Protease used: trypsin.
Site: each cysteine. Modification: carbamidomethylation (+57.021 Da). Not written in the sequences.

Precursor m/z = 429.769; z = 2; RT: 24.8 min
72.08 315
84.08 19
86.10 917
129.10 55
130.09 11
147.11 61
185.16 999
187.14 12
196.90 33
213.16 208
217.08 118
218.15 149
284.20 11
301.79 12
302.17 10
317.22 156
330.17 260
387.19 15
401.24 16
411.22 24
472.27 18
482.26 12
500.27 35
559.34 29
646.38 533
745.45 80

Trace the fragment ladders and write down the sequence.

The precursor has m/z 429.769 and charge 2+, which gives a neutral mass of 857.523 Da.

y series (read from the C-terminus; start 19.018, water plus a proton):
y1 147.11: +128.09 = K
y2 218.15: +71.04 = A
y3 317.22: +99.07 = V
y5 559.34: +242.12 = a gap (could be E + L/I, or K + N, or N + Q, in either order)
y6 646.38: +87.04 = S
y7 745.45: +99.07 = V
MH+ - last y ion: 113.08 = L/I

That gives LVS{242.12}VAK; these steps do not settle the rest. I and L are not distinguished.

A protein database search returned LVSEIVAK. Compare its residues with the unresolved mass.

The gap of 242.12 is EI, calculated 242.127.
Total: 857.522 Da calculated, 857.523 Da from the precursor.

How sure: firm
Matched peaks:
- 72.08: imm. V
- 84.08: imm. K-NH3
- 86.10: imm. L/I
- 129.10: y1-H2O
- 130.09: y1-NH3
- 147.11: y1
- 185.16: a2
- 213.16: b2
- 217.08: int. SE
- 218.15: y2
- 284.20: int. IVA
- 317.22: y3
- 330.17: int. SEI
- 411.22: b4-H2O
- 559.34: y5
- 646.38: y6
- 745.45: y7